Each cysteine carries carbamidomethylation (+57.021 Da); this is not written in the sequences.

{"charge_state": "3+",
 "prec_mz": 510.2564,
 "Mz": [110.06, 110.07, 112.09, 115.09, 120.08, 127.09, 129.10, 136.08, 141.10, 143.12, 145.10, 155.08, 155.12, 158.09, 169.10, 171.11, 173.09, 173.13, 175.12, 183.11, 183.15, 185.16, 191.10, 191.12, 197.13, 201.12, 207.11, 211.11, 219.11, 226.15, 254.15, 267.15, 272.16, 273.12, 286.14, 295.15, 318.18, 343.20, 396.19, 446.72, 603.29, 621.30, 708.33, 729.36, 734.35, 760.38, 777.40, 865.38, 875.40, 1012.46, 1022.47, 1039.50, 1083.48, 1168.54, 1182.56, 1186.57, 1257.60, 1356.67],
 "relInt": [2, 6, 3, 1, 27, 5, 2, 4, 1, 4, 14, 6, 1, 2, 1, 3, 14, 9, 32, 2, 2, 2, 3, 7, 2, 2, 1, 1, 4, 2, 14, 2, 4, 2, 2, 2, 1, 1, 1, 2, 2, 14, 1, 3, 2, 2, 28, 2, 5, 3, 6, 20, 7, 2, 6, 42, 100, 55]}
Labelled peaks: 175.12 [y1], 621.30 [y5], 777.40 [y6], 446.72 [y7(2+)], 1039.50 [y8], 1186.57 [y9], 1257.60 [y10], 1356.67 [y11], 729.36 [y12(2+)], 173.09 [b2], 272.16 [b3], 343.20 [b4], 158.09 [y1-NH3], 273.12 [y2-NH3], 603.29 [y5-H2O], 760.38 [y6-NH3], 875.40 [y7-NH3], 1022.47 [y8-NH3], 155.08 [b2-H2O], 254.15 [b3-H2O], 734.35 [b7-H2O], 145.10 [a2], 143.12 [int. VA-CO], 171.11 [int. VA], 173.13 [int. TV-CO], 183.11 [int. TV-H2O], 191.12 [int. AF-CO], 201.12 [int. TV], 219.11 [int. AF], 267.15 [int. FF-CO], 295.15 [int. FF], 318.18 [int. VAF], 112.09 [R-NH3 immonium], 120.08 [F immonium], 136.08 [Y immonium]
Interpretation: ATVAFFDRPYADR
Certainty: very strong, 99%
Elemental formula: C70H101N19O20 | Bonds covered: 9 of 12 | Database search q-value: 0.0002 | Measured neutral mass: 1527.747 Da | Residues whose order the peaks leave open: P9-D12

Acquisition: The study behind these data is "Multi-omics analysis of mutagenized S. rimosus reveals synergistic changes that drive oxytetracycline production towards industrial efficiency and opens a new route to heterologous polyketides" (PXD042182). The material is from Streptomyces rimosus subsp. rimosus. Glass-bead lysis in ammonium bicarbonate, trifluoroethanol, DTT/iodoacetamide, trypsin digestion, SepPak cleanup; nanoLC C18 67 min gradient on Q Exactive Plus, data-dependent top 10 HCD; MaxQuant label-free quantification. Digestion was done with trypsin. Processing: isotope clusters collapsed and converted to charge 1; other peaks left as measured.